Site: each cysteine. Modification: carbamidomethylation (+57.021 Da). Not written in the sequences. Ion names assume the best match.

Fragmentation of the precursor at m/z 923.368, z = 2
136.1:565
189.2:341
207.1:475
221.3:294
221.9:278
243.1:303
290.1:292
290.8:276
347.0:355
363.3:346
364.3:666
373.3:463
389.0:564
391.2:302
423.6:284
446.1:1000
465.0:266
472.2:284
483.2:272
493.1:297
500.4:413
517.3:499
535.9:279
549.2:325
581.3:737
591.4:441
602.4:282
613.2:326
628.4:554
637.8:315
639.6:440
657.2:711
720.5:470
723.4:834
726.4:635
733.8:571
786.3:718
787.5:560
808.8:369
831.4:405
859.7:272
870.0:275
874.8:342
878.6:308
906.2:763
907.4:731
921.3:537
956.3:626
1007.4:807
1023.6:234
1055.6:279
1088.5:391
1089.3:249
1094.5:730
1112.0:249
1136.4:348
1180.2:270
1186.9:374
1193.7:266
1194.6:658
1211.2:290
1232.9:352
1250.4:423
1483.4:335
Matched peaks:
373.3 → y3
1007.4 → y10
1094.5 → y11
1193.7 → y12
364.3 → b3
493.1 → b4
221.3 → a2
Candidate sequences:
1. TFDECVSSGGSDCAPEK 0.90
Modifications: only the fixed ones; Calculated mass: 1844.7193 Da; Share of listed intensity explained: 13%; Bond coverage: 6 of 16; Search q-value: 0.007; Protein: Heparan sulfate 2-O-sulfotransferase 1 (hs2st1b, F1QLG4); Location: 197-213; Protein's organism: Danio rerio; Observed mass: 1844.721 Da

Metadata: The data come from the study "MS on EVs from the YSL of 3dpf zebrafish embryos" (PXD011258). This one is from Danio rerio. Sample conditions: material: extracellular vesicles. Protease used: trypsin. The spectra come from LTQ Orbitrap, and fragmentation was by HCD. Fragment tolerance: 0.5 m/z.